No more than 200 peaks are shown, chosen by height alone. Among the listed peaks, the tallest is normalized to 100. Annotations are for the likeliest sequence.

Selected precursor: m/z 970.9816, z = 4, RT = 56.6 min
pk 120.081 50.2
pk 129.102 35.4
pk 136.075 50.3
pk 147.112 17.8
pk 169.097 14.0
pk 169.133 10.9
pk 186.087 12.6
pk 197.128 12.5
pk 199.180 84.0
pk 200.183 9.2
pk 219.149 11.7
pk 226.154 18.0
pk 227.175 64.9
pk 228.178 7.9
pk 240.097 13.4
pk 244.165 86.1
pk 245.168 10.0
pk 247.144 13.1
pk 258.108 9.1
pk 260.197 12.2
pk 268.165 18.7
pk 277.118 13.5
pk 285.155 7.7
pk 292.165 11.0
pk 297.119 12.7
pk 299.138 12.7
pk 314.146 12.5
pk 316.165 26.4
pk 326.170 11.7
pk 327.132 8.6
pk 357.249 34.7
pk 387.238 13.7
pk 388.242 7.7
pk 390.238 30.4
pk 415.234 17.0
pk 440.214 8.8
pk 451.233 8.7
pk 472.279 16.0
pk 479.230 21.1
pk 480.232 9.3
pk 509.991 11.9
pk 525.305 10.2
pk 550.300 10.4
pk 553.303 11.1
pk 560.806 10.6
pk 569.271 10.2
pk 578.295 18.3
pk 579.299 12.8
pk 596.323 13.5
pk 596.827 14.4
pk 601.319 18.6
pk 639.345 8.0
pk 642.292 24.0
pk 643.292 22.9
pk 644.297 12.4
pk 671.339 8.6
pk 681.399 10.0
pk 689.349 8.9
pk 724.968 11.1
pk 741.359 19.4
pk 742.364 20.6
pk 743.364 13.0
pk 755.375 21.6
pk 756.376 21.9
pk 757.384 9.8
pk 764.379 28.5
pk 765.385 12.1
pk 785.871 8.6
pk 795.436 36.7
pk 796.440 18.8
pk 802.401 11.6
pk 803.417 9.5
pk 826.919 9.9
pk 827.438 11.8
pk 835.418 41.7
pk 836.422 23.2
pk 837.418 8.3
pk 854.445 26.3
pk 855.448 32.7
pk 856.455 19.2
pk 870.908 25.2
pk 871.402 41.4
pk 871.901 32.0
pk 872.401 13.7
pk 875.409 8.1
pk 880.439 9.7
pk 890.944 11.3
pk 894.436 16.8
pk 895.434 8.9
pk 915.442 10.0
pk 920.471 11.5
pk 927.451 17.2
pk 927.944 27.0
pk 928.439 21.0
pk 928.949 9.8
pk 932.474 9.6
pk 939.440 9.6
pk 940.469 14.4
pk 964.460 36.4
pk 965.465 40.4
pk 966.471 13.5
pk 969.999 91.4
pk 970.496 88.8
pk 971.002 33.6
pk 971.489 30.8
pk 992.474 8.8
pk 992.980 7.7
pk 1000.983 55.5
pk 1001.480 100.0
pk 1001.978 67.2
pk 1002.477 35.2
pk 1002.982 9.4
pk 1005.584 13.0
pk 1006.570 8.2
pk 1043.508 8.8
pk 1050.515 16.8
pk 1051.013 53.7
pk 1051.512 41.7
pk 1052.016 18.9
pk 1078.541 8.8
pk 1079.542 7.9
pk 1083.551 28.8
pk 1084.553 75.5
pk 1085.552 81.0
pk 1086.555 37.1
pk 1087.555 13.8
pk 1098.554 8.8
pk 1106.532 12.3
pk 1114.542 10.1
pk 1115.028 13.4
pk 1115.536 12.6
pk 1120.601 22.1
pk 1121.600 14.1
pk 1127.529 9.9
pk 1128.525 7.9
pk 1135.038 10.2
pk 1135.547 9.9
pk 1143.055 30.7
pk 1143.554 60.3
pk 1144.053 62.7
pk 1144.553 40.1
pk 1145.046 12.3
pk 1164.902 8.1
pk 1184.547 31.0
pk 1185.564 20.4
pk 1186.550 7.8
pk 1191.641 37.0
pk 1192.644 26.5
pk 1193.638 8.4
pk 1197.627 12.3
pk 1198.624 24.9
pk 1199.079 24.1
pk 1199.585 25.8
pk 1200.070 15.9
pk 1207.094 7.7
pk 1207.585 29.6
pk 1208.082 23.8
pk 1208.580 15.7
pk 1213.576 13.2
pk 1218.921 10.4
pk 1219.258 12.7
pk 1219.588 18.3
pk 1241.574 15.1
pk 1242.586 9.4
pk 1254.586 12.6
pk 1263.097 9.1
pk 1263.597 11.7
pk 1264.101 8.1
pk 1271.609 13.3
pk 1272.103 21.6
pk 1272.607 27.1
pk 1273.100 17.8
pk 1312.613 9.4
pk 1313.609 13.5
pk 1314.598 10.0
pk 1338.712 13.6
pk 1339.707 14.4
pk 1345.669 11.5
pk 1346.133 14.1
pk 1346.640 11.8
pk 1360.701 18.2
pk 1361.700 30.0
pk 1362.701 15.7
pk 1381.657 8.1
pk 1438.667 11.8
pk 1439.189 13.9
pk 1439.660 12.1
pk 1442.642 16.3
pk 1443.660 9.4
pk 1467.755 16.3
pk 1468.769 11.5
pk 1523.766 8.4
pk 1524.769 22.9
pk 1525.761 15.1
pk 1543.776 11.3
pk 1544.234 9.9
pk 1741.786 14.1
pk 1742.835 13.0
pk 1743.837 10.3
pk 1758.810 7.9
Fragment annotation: 147.112 -> y1 +K, 244.165 -> y2 +P, 357.249 -> y3 +L, 472.279 -> y4 +D, 601.319 -> y5 +E, 764.379 -> y6 +Y, 835.418 -> y7 +A, 964.460 -> y8 +E, 1127.529 -> y9 +Y, 1184.547 -> y10 +G, 1313.609 -> y11 +Q[+0.9840], 1442.642 -> y12 +E, 785.871 -> y13++ +K, 1741.786 -> y15 +GN, 871.402 -> y15++, 927.944 -> y16++ +L, 1001.480 -> y17++ +F, 1051.013 -> y18++ +V, 1115.028 -> y19++ +Q, 1143.554 -> y20++ +G, 1207.585 -> y21++ +Q, 1438.667 -> y25++, 1218.921 -> y31+++, 227.175 -> b2 +LL, 390.238 -> b3 +Y, 553.303 -> b4 +Y, 681.399 -> b5 +K, 795.436 -> b6 +N, 1005.584 -> b8 +PL, 1120.601 -> b9 +D, 560.806 -> b9++, 1191.641 -> b10 +A, 596.323 -> b10++, 1338.712 -> b11 +F, 1467.755 -> b12 +E, 826.919 -> b14++ +QG, 890.944 -> b15++ +Q, 940.469 -> b16++ +V, 1523.766 -> b26++, 129.102 -> y1-H2O, 226.154 -> y2-H2O, 992.474 -> y17-H2O++, 1106.532 -> y19-NH3++, 1135.038 -> y20-NH3++, 1199.079 -> y21-NH3++, 1263.097 -> y22-H2O++, 199.180 -> a2, 525.305 -> a4, 186.087 -> int(QG), 219.149 -> int(VF-CO), 240.097 -> int(EQ-H2O), 247.144 -> int(VF), 258.108 -> int(EQ), 277.118 -> int(FE), 285.155 -> int(GQV), 292.165 -> int(YK), 299.138 -> int(YY-CO), 314.146 -> int(QGQ), 326.170 -> int(PLD), 327.132 -> int(YY), 440.214 -> int(NPLD), 569.271 -> int(YYKN), 120.081 -> imm(F), 136.075 -> imm(Y), 200.183 -> a2 isotope, 228.178 -> b2 isotope, 245.168 -> y2 isotope, 596.827 -> b10++ isotope, 765.385 -> y6 isotope, 796.440 -> b6 isotope, 836.422 -> y7 isotope, 837.418 -> y7 2nd isotope, 871.901 -> y15++ isotope, 872.401 -> y15++ 2nd isotope, 928.439 -> y16++ isotope, 965.465 -> y8 isotope, 966.471 -> y8 2nd isotope, 992.980 -> y17-H2O++ isotope, 1001.978 -> y17++ isotope, 1002.477 -> y17++ 2nd isotope, 1002.982 -> y17++ 3rd isotope, 1051.512 -> y18++ isotope, 1052.016 -> y18++ 2nd isotope, 1115.536 -> y19++ isotope, 1121.600 -> b9 isotope, 1128.525 -> y9 isotope, 1135.547 -> y20-NH3++ isotope, 1144.053 -> y20++ isotope, 1144.553 -> y20++ 2nd isotope, 1145.046 -> y20++ 3rd isotope, 1192.644 -> b10 isotope, 1193.638 -> b10 2nd isotope, 1199.585 -> y21-NH3++ isotope, 1208.082 -> y21++ isotope, 1208.580 -> y21++ 2nd isotope, 1219.258 -> y31+++ isotope, 1219.588 -> y31+++ 2nd isotope, 1263.597 -> y22-H2O++ isotope, 1264.101 -> y22-H2O++ 2nd isotope, 1339.707 -> b11 isotope, 1468.769 -> b12 isotope
Likeliest peptide: LLYYKNPLDAFEQGQVFLGNKEQ[+0.9840]GYEAYEDLPK, probability 95%; else LLYYKNPLDAFEQGQVFLGN[+0.9840]KEQGYEAYEDLPK, probability 5%
The site of the modification is ambiguous.
Modified residues: deamidation on Q23 | Molecular formula: C180H262N40O56 | Theoretical neutral mass: 3879.8883 Da | Share of listed intensity explained: 56% | Source protein: Arf-GAP with dual PH domain-containing protein 2 (ADAP2, Q9NPF8) | Residues: 287-319

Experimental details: Taxon: Homo sapiens. The protease here was trypsin. Acquired with HCD fragmentation.